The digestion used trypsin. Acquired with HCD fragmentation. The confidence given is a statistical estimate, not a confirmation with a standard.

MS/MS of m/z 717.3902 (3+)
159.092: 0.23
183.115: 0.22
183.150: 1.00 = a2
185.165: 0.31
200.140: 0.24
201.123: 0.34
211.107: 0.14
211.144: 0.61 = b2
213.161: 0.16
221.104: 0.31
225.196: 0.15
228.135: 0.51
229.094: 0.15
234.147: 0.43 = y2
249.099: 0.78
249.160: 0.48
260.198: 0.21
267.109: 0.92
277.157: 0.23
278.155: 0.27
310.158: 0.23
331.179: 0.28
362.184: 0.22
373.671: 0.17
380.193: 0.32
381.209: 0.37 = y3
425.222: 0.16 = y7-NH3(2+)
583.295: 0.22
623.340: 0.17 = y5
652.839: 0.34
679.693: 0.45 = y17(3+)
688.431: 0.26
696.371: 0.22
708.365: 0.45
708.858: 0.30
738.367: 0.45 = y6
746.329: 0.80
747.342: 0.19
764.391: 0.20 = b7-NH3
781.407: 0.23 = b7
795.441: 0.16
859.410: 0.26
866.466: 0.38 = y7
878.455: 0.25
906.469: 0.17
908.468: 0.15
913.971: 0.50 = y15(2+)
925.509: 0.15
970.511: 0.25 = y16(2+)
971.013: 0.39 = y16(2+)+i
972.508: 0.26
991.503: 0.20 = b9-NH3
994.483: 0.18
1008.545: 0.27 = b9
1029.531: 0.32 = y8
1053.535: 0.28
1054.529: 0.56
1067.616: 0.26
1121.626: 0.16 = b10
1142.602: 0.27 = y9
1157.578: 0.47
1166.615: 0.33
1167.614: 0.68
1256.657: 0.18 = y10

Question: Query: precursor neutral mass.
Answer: 2149.149 Da, found by subtracting 1.00728 from the m/z and multiplying the difference by 3.

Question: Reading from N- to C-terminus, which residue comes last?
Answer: It is lysine (K).

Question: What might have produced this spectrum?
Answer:
1. LPLNNTQLNLYKDEIFSK 99%